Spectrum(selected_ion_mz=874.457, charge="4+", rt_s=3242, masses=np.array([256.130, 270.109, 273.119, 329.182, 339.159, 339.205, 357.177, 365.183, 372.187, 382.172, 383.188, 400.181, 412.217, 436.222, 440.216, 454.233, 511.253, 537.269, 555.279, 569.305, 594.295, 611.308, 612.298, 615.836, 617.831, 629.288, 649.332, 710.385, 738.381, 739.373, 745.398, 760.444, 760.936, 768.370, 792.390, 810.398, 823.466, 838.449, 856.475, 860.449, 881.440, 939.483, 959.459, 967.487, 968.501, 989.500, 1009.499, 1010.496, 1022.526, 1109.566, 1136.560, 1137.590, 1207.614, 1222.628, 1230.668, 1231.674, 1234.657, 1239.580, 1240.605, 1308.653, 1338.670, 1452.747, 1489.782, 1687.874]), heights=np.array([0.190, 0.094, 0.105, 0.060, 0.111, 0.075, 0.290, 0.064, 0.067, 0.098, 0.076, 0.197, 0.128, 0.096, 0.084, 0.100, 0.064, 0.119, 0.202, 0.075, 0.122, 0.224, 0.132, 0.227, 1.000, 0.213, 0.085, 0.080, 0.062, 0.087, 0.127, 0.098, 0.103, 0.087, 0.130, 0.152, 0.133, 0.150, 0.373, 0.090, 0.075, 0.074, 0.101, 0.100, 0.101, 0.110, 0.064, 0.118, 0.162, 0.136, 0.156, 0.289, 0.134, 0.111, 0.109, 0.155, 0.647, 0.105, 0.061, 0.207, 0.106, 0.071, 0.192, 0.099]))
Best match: TQPSSQPLQSGQVLPSATPTPSAPPTSQQELQAK[+8.0142]
Chance of being right: 90%
Close rivals: none in contention
Mods: a heavy SILAC label on K34
Formula: C143[13C]6H244N40[15N]2O54
Backbone bonds with an ion: 8 of 33
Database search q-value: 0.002
Protein: Nuclear receptor coactivator 5 (NCOA5, Q9HCD5)
Protein's organism: Homo sapiens
Order taken from the database: T1-Q6, P7-Q9, S10-V13, P15-T18, P19-T20, P21-A23, P25-K34
Ions assigned:
* 256.130 = internal-PSA
* 273.119 = internal-QSG
* 329.182 = internal-LQS
* 339.205 = internal-QPL
* 357.177 = internal-PSAT
* 372.187 = internal-SGQV
* 400.181 = internal-QPSS
* 454.233 = internal-PSATP
* 511.253 = internal-PPTSQ
* 555.279 = internal-PSATPT
* 569.305 = y10 2+
* 617.831 = y11 2+
* 629.288 = b6
* 745.398 = y14 2+
* 967.487 = b9
* 1022.526 = y20 2+
* 1137.590 = y10
* 1234.657 = y11
* 1338.670 = b13
* 1489.782 = y14
* 1687.874 = y16

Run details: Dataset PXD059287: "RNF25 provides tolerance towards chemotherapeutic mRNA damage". The sample was prepared from Homo sapiens. Digest: trypsin. Precursors were fragmented using HCD; instrument: Q Exactive Plus.